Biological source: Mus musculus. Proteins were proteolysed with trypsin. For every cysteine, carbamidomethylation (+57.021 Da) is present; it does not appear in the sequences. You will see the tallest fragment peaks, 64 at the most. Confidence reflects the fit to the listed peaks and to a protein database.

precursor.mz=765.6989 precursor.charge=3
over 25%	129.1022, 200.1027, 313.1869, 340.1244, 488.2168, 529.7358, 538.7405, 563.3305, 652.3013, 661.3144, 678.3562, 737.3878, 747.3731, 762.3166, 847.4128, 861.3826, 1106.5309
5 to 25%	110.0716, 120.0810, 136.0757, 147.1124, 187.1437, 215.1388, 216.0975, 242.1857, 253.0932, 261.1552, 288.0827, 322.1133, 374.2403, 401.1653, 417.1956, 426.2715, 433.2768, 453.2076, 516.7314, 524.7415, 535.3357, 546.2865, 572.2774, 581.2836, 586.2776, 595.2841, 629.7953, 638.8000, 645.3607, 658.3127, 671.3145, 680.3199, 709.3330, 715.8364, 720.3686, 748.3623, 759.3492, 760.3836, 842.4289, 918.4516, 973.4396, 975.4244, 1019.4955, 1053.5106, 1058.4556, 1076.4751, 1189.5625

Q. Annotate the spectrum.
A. 261.1552 -> y(2); 374.2403 -> y(3); 546.2865 -> y(5); 661.3144 -> y(6); 760.3836 -> y(7); 847.4128 -> y(8); 918.4516 -> y(9); 1019.4955 -> y(10); 1106.5309 -> y(11); 762.3166 -> b(7); 861.3826 -> b(8); 975.4244 -> b(9); 488.2168 -> b(9)++; 1076.4751 -> b(10); 538.7405 -> b(10)++; 1189.5625 -> b(11); 595.2841 -> b(11)++; 638.8000 -> b(12)++; 1058.4556 -> b(10)-H2O; 529.7358 -> b(10)-H2O++; 586.2776 -> b(11)-H2O++; 629.7953 -> b(12)-H2O++; 680.3199 -> b(13)-H2O++; 715.8364 -> b(14)-H2O++; 759.3492 -> b(15)-H2O++; 187.1437 -> int. TL-CO; 215.1388 -> int. TL; 216.0975 -> int. NT; 242.1857 -> int. LK; 253.0932 -> int. DH; 288.0827 -> int. N(deam)GD; 401.1653 -> int. N(deam)GDL; 110.0716 -> immonium H

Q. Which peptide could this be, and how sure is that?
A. SDDHHGLVNTLSTASVN(deam)GDLKN
Probability correct: 98%

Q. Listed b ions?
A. b7, b8, b9, b10, b11 and b12.

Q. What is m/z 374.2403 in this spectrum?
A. m/z 374.2403 is assigned as y(3), that is, the last 3 residues (LKN), charge 1+.